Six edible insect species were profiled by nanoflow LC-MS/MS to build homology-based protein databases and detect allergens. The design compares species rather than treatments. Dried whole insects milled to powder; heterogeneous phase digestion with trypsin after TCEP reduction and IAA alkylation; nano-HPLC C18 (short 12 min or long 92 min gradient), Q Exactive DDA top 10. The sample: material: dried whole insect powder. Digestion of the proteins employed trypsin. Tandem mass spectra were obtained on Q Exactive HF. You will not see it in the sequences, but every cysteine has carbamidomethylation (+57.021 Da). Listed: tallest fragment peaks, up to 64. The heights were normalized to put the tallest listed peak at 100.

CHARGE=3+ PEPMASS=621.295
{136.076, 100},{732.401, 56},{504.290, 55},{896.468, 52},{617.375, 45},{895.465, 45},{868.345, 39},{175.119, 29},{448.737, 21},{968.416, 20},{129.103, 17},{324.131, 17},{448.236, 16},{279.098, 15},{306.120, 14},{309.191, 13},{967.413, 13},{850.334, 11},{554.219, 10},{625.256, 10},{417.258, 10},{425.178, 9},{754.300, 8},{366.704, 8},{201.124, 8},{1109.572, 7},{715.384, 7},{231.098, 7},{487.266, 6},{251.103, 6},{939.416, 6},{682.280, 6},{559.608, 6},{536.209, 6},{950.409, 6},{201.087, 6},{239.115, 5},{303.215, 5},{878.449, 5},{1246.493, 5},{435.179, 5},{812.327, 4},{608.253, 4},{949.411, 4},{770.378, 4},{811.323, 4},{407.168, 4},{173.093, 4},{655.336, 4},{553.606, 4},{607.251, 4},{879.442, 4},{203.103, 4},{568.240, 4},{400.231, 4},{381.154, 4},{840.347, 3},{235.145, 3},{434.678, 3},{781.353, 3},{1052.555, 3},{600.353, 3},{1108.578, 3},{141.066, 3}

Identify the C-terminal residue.
Arginine [R].

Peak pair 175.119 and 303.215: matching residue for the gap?
Gap of 128.096 observed, consistent with residue mass 128.095 for lysine (K).

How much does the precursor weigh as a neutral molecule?
(m/z − 1.00728) × 3 = 1860.863 Da.

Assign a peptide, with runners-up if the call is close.
* GEHTEAEGGVYDISNKR, probability 99%

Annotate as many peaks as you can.
immonium Y 136.076, int. EA-CO 173.093, y1 175.119, int. EA 201.087, int. IS 201.124, int. TE-CO 203.103, int. TE 231.098, int. HT 239.115, int. YD-CO 251.103, int. YD 279.098, y2 303.215, b3-H2O 306.120, y5^2 309.191, b3 324.131, y6^2 366.704, y3-NH3 400.231, b4-H2O 407.168, y3 417.258, b4 425.178, b9^2 434.678, y7^2 448.236, y4-NH3 487.266, y4 504.290, b5-H2O 536.209, b5 554.219, y5-NH3 600.353, b6-H2O 607.251, y5 617.375, b6 625.256, y6 732.401, b7 754.300, b8 811.323, b8+i 812.327, a9 840.347, b9-H2O 850.334, b9 868.345, y7 895.465, a10 939.416, b10-H2O 949.411, b10 967.413, y10 1108.578

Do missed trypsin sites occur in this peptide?
Cleavage was missed after K16, for a total of 1.

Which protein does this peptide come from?
arginine kinase (GEV33_003663, A0A8J6LH90, Tenebrio molitor), residues 312 to 328.